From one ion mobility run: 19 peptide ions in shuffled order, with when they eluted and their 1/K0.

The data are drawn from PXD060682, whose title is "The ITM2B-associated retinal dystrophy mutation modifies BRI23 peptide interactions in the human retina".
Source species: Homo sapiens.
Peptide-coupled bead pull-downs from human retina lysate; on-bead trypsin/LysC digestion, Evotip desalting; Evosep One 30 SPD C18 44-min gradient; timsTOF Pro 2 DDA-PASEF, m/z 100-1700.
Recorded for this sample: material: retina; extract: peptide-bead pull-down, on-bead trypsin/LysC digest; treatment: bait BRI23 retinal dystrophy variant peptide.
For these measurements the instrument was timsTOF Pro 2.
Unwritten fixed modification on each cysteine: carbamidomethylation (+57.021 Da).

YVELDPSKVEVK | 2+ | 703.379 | 22.2 min | 1.033
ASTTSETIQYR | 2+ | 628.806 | 11.6 min | 0.928
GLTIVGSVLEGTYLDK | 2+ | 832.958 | 41.6 min | 1.123
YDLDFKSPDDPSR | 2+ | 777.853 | 22.1 min | 1.005
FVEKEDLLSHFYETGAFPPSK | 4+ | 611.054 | 34.7 min | 0.874
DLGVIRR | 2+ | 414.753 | 12.5 min | 0.775
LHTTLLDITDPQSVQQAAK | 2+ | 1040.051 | 31.1 min | 1.211
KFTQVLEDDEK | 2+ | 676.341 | 14.3 min | 0.979
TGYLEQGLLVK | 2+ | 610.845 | 29.3 min | 0.945
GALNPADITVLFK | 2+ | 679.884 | 41.9 min | 0.994
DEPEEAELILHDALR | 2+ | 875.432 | 38.8 min | 1.148
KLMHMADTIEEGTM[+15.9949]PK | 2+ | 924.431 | 20.0 min | 1.186
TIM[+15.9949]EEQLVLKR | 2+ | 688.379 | 24.1 min | 0.998
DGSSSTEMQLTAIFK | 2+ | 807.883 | 38.1 min | 1.045
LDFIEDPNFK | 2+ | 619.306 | 32.2 min | 0.925
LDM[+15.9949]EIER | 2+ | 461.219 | 18.2 min | 0.824
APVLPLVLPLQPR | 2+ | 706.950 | 42.2 min | 1.017
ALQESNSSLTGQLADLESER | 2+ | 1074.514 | 33.0 min | 1.204
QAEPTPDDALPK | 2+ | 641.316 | 15.3 min | 0.967